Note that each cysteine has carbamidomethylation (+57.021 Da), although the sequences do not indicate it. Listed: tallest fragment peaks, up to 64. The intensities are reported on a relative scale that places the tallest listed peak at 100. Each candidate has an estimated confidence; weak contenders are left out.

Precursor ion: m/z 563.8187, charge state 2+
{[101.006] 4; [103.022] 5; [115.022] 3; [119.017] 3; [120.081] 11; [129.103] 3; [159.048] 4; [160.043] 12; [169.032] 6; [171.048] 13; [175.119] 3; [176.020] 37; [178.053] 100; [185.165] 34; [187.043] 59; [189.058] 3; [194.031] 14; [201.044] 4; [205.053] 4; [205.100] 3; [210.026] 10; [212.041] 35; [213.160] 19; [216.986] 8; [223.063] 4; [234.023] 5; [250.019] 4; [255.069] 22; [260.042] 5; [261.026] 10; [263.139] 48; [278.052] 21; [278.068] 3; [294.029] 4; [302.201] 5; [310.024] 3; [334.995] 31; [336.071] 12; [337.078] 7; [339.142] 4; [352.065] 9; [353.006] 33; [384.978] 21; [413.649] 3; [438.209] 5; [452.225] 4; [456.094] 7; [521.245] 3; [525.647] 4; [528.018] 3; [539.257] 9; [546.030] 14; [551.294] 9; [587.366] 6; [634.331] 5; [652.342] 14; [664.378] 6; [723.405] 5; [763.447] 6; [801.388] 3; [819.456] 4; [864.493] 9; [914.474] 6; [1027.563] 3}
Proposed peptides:
- VLISNHVTPF | 99%
Elemental formula: C53H83N13O14; Monoisotopic mass: 1125.6182 Da; Precursor mass error: +4.1 ppm; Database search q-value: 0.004; Protein match: Lipid droplet-regulating VLDL assembly factor AUP1 (AUP1, Q9Y679); Organism: Homo sapiens; Residues the ladder does not order: S4-H6, P9-F10
Fragment assignments:
120.081 → imm. F
185.165 → a2
213.160 → b2
263.139 → y2
664.378 → b6
763.447 → b7
801.388 → y7
864.493 → b8
914.474 → y8
1027.563 → y9

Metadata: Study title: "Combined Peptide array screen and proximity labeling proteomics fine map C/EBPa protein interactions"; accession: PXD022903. Sample organism: Homo sapiens. Proteins were subjected to digestion with trypsin. The technique used to fragment the peptides was HCD.